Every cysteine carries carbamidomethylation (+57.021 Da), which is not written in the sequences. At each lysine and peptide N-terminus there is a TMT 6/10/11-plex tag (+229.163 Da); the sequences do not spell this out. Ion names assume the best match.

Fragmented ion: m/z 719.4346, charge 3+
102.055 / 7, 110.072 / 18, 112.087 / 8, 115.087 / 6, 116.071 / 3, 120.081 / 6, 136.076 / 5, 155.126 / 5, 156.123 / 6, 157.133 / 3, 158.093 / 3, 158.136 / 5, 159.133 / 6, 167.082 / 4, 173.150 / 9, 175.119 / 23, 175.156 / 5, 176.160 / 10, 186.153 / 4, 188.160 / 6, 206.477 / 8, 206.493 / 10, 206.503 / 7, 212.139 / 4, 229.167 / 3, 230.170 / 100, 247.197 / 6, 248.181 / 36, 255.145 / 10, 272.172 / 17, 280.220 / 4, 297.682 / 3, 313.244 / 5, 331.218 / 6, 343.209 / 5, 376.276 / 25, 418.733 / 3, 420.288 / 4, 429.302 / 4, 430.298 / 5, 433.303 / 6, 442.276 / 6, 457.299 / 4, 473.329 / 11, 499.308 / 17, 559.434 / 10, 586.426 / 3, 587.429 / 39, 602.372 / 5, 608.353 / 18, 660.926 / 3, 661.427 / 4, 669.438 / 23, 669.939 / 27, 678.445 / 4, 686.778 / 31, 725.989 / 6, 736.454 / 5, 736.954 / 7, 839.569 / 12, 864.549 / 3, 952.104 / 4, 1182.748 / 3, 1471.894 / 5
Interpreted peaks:
y1 +R	175.119
y2 +P	272.172
y3 +A	343.209
y4 +V	442.276
b1 +K	587.429
b7++	725.989
y1-NH3	158.093
y2-NH3	255.145
y6-H3PO4	608.353
y12-H3PO4	1471.894
y12-H3PO4++	736.454
a1	559.434
p-H3PO4+++	686.778
internal-PPLAQK	864.549
imm R-NH3	112.087
tag ion	230.170
y12-H3PO4++ isotope	736.954
Suggested sequence: KPPLAQKPS(ph)VAPR (99%)
Modifications: phosphorylation on S9; Molecular formula: C87[13C]12H170N22[15N]3O25P; Theoretical neutral mass: 2155.2851 Da; Precursor mass error: -1.4 ppm; Explained intensity: 44%; Bonds covered: 6 of 12; Residues the ladder does not order: P2-K7, P8-S9

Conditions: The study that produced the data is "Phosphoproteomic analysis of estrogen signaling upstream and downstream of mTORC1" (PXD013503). organism=Homo sapiens. Cells digested with trypsin, TMT-labelled, phosphopeptide-enriched and fractionated; LC-MS/MS on a Q Exactive. Recorded for this sample: strain: MCF-7; material: cells; mixed conditions: estrogen; estrogen plus rapamycin. Measured on Q Exactive.